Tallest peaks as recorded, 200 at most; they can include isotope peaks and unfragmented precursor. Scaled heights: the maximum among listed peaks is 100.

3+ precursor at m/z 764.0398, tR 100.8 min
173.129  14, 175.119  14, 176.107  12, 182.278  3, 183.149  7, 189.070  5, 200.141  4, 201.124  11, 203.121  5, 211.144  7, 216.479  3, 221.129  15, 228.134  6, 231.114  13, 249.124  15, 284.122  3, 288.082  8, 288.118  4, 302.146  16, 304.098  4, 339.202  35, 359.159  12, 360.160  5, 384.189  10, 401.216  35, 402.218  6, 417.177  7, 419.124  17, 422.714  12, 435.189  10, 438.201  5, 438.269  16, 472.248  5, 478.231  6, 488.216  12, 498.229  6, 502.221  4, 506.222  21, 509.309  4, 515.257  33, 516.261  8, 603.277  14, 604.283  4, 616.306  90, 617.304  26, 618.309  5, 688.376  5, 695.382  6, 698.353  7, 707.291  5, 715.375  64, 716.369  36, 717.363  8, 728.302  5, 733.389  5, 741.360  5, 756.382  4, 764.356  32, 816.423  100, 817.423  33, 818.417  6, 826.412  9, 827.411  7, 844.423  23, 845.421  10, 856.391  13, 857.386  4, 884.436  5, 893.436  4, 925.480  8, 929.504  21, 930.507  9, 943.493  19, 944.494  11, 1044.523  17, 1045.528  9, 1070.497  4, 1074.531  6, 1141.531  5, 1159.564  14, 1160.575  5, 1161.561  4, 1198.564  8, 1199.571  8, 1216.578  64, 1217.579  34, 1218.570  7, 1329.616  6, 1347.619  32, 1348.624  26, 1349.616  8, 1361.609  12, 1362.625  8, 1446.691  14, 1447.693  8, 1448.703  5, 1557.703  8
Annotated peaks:
| m/z | ion |
|---|---|
| 816.423 | y(7) |
| 616.306 | y(5) |
| 715.375 | y(6) |
| 1216.578 | y(11) |
| 716.369 | b(7) |
| 339.202 | internal PIQ |
| 401.216 | y(3) |
| 1217.579 | y(11) iso1 |
| 515.257 | y(4) |
| 817.423 | y(7) iso1 |
| 1347.619 | y(12) |
| 617.304 | y(5) iso1 |
| 1348.624 | y(12) iso1 |
| 844.423 | b(8) |
| 506.222 | b(5) |
| 929.504 | y(8) |
| 943.493 | b(9) |
| 1044.523 | y(9) |
| 419.124 | internal MGDD |
| 438.269 | internal PIQV |
| 302.146 | b(3)-H2O |
| 249.124 | b(2) |
| 221.129 | a(2) |
| 1159.564 | y(10) |
| 175.119 | y(1) |
| 1446.691 | y(13) |
| 173.129 | internal TV-CO |
| 603.277 | b(6) |
| 231.114 | b(2)-H2O |
| 1361.609 | b(13) |
| 359.159 | internal TADA |
| 488.216 | b(5)-H2O |
| 944.494 | b(9) iso1 |
| 201.124 | internal TV |
| 384.189 | y(3)-NH3 |
| 435.189 | b(4) |
| 845.421 | b(8) iso1 |
| 930.507 | y(8) iso1 |
| 826.412 | b(8)-H2O |
| 1045.528 | y(9) iso1 |
| 1199.571 | y(11)-NH3 |
| 1447.693 | y(13) iso1 |
| 288.082 | internal GDD |
| 516.261 | y(4) iso1 |
| 1198.564 | y(11)-H2O |
| 1349.616 | y(12) iso2 |
| 925.480 | b(9)-H2O |
| 183.149 | internal PI-CO |
| 827.411 | b(8)-H2O iso1 |
| 698.353 | b(7)-H2O |
| 417.177 | b(4)-H2O |
| 211.144 | internal PI |
| 478.231 | a(5) |
| 1074.531 | b(10) |
| 402.218 | y(3) iso1 |
| 228.134 | internal QV |
| 498.229 | y(4)-NH3 |
| 1329.616 | y(12)-H2O |
| 618.309 | y(5) iso2 |
| 1160.575 | y(10) iso1 |
| 884.436 | y(16)-NH3^2 |
| 360.160 | internal TADA iso1 |
| 1448.703 | y(13) iso2 |
| 189.070 | internal MG |
| 304.098 | internal MGD |
| 604.283 | b(6) iso1 |
| 200.141 | internal QV-CO |
| 288.118 | internal TAD |
Likeliest peptide: FTADAPIQVMGDDLTVTNPER [99%]
Modifications: none
Chemical formula: C98H156N26O35S
Precursor mass error: +1.2 ppm
Share of listed intensity explained: 85%
Backbone bonds with an ion: 17 of 20
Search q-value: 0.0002
Protein: Enolase (RvY_19000-1, A0A1D1WAD3)
Order not shown by the fragments: F1-T2, A3-D4, P19-E20

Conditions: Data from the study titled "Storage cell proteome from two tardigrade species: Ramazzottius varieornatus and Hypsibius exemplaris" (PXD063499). The study covers Ramazzottius varieornatus and Hypsibius exemplaris. Storage cells from 100 starved adults per replicate isolated in HBSS, filtered (35 µm), processed with iST kit (lysis, trypsin digestion); nanoLC C18 120 min gradient, Orbitrap Exploris 480 with FAIMS (CV -45/-60), DDA HCD. The sample: material: storage cells; treatment: starved 48 h. The peptides come from proteins digested with trypsin. Acquisition details: instrument Orbitrap Exploris 480, fragmentation HCD.